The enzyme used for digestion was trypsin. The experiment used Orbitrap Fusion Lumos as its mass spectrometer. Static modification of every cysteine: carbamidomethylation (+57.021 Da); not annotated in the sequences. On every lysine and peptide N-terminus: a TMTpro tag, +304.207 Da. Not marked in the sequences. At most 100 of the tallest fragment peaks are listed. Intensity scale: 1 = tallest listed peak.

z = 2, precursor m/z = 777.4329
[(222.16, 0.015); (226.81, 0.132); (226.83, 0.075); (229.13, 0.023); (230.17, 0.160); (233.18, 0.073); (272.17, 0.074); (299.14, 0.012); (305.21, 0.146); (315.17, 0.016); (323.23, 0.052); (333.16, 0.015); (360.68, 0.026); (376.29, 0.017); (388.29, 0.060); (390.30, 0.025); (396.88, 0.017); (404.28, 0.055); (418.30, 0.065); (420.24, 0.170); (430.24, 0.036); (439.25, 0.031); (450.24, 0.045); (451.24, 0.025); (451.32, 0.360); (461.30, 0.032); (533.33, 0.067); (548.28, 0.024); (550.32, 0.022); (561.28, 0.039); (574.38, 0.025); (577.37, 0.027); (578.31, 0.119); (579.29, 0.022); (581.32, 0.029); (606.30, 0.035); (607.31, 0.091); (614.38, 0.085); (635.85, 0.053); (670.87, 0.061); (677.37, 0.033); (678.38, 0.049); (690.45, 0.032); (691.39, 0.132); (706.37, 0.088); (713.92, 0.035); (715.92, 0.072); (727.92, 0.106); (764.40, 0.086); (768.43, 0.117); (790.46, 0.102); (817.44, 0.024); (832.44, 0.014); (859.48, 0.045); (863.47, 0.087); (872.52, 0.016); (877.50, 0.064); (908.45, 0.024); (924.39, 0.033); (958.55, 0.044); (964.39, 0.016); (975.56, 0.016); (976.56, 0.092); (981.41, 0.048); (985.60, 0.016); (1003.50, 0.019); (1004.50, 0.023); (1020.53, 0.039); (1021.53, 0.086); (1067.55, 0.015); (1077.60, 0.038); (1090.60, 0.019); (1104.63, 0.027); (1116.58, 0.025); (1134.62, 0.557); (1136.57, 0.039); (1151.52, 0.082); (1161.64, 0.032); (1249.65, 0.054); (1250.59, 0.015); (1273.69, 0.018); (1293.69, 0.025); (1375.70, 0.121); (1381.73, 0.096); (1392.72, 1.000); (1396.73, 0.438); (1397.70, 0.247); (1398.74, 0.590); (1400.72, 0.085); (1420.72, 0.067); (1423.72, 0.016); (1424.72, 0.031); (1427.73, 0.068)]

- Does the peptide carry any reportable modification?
  Nope.

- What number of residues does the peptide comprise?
  12 residues in total.

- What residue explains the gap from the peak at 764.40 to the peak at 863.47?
  The match is valine (V): gap 99.07, residue mass 99.07.

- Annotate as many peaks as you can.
  1134.62: y11
420.24: b1
305.21: intact tag
691.39: b4
578.31: b3
768.43: p-H2O++
790.46: b5
976.56: b7
863.47: y8
764.40: y7
877.50: b6
450.24: y4
859.48: b6-H2O
958.55: b7-H2O
561.28: y5-NH3
1077.60: y10
677.37: y6
1161.64: b9
1104.63: b8
229.13: y2-NH3
550.32: a3
315.17: internal SVQ
333.16: internal QGF

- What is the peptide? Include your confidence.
  DGTIVSVQGFAR, probability 0.99

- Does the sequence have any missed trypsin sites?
  Count: 0.

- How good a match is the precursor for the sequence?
  Taking 777.4340 as the calculated m/z, the error equals -1.4 ppm.

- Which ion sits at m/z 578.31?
  The peak at m/z 578.31 belongs to b3, i.e. the first 3 residues (DGT), charge 1+.